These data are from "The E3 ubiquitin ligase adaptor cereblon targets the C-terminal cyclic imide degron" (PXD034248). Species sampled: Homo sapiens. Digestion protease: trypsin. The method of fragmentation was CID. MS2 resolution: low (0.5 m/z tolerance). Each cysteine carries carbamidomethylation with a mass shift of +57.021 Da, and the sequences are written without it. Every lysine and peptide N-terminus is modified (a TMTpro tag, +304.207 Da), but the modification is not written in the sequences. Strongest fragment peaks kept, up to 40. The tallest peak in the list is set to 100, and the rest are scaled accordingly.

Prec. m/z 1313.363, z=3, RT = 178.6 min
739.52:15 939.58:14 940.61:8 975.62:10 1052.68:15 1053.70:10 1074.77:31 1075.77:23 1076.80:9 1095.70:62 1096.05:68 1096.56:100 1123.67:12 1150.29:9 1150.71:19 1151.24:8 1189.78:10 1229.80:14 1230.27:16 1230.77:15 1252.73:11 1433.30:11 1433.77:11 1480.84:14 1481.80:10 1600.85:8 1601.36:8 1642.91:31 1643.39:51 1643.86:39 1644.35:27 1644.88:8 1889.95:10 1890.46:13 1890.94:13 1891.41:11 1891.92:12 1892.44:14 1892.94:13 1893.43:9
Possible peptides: {"TAFDEAIAELDTLNEESYKDSTLIMQLLR": 0.90}
Theoretical neutral mass: 3937.0527 Da | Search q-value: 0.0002 | Source protein: 14-3-3 protein beta/alpha (YWHAB, P31946) | Observed mass: 3937.067 Da | Order not fixed by the main ion series: T1-D4, E5-A6, L10-D11, T12-K19, S21-R29
Annotated peaks:
739.52,b4
939.58,b6
940.61,b6 iso1
1052.68,b7
1053.70,b7 iso1
1074.77,y9
1075.77,y9 iso1
1095.70,a8
1123.67,b8
1150.29,b18-H2O²⁺
1189.78,y10
1229.80,y18²⁺
1252.73,b9
1480.84,b11
1481.80,b11 iso1